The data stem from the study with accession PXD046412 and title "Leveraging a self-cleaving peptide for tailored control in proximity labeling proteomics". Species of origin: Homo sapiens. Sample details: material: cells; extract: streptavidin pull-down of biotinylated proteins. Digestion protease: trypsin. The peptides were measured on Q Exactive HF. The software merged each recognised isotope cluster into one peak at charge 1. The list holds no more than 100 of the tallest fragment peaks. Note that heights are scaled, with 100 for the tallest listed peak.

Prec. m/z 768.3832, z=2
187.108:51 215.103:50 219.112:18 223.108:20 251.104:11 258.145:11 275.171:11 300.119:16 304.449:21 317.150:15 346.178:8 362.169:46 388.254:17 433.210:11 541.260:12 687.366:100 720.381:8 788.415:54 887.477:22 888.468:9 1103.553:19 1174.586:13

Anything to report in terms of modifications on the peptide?
No, there is none to report.

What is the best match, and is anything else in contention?
DVFASEVTPSDLQK
Estimated probability: 0.99

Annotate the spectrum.
y2: 275.171
y3: 388.254
y6: 687.366
y7: 788.415
y8: 887.477
y10: 1103.553
y11: 1174.586
b2: 215.103
b3: 362.169
b4: 433.210
y2-NH3: 258.145
a2: 187.108
FA internal: 219.112
PSD internal: 300.119
PSDLQ internal: 541.260

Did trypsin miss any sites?
None were missed.

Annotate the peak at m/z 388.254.
m/z 388.254 is due to y3, that is, the last 3 residues (LQK), charge 1+.